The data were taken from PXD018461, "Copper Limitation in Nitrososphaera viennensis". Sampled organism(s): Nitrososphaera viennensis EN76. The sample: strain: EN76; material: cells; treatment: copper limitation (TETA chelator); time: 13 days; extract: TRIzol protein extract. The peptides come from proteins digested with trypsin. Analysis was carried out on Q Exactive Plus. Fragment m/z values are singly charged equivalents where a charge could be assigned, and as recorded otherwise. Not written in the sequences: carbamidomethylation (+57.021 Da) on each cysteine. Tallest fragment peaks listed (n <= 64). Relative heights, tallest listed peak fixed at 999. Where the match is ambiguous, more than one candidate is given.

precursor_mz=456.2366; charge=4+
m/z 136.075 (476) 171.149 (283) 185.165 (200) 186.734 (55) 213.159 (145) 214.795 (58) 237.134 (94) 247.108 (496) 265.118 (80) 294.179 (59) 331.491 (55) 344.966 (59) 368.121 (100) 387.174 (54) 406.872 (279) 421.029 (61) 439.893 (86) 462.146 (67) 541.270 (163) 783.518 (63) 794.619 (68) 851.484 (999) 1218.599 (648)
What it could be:
1) EYIVVHDDPTRPQPR (prob. 90%)
PTMs: none
Chemical formula: C80H124N24O25
Backbone bonds with an ion: 4 of 14
Neutral mass: 1820.917 Da
Peak identities: 851.484 [y7+]; 541.270 [y9++]; 1218.599 [y10+]; 406.872 [y10+++]; 439.893 [y11+++]; 265.118 [a2+]; 185.165 [internal IV-CO]; 213.159 [internal IV]; 237.134 [internal VH]; 368.121 [internal HDD]; 136.075 [imm(Y)]